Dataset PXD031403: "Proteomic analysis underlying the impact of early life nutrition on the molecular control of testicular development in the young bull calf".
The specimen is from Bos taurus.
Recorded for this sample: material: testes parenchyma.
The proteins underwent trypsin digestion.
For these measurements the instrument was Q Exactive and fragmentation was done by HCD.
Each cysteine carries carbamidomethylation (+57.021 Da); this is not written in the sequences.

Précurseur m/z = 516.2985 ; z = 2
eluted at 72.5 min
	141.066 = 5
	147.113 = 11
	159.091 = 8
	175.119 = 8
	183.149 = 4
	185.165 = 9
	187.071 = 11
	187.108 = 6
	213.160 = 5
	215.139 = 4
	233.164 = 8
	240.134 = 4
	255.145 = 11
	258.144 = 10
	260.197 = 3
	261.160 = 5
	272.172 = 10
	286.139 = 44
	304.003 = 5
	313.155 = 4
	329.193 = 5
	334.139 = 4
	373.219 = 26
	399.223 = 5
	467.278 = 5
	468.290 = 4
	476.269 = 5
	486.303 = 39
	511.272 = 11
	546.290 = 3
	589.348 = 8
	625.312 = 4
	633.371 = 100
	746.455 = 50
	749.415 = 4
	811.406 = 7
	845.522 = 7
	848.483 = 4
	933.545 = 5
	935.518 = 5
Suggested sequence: ADVLFITPR (99%)
Modified residues: none | Mass error: +1.3 ppm | Bond coverage: 7 of 8 | Species: Bos taurus | Residues whose order the peaks leave open: A1-D2
Identified fragments: 175.119 = y1, 185.165 = int(VL-CO), 187.071 = b2, 213.160 = int(VL), 215.139 = int(IT), 233.164 = int(LF-CO), 255.145 = y2-NH3, 258.144 = a3, 261.160 = int(LF), 272.172 = y2, 286.139 = b3, 373.219 = y3, 399.223 = b4, 468.290 = y4-H2O, 486.303 = y4, 546.290 = b5, 633.371 = y5, 746.455 = y6, 845.522 = y7